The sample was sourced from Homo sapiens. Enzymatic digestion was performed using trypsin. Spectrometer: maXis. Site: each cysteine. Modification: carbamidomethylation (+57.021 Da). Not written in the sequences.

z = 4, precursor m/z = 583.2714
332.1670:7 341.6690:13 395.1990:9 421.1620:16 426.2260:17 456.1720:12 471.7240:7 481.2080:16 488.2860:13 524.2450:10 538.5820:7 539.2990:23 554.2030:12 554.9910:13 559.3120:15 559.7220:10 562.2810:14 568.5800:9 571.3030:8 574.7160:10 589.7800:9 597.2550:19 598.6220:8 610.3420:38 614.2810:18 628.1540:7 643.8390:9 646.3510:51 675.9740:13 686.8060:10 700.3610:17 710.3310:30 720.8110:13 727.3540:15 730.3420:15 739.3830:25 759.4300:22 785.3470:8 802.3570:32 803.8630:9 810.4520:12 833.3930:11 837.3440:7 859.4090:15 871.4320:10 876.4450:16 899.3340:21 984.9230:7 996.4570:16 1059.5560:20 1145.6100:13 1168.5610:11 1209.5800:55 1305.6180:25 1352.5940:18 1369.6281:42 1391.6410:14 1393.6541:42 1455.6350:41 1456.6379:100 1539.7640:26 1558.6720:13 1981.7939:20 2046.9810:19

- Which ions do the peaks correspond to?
  y3 426.2260, y4 539.2990, y5 610.3420, b6-NH3 710.3310, b6 727.3540, y6 739.3830, y13++ 802.3570, y7-NH3 859.4090, y7 876.4450, y10 1209.5800, y11-CH4SO 1305.6180, y11-NH3 1352.5940, y11 1369.6281, y12 1456.6379

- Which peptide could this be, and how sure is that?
  WQQGNIFSCSVM[+15.9949]HEALHNR 99%

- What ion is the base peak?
  m/z 1456.6379 is labelled y12, which refers to the last 12 residues (SCSVMHEALHNR), charge 1+.

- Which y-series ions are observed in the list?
  y3, y4, y5, y6, y7, y10, y11, y12 and y13.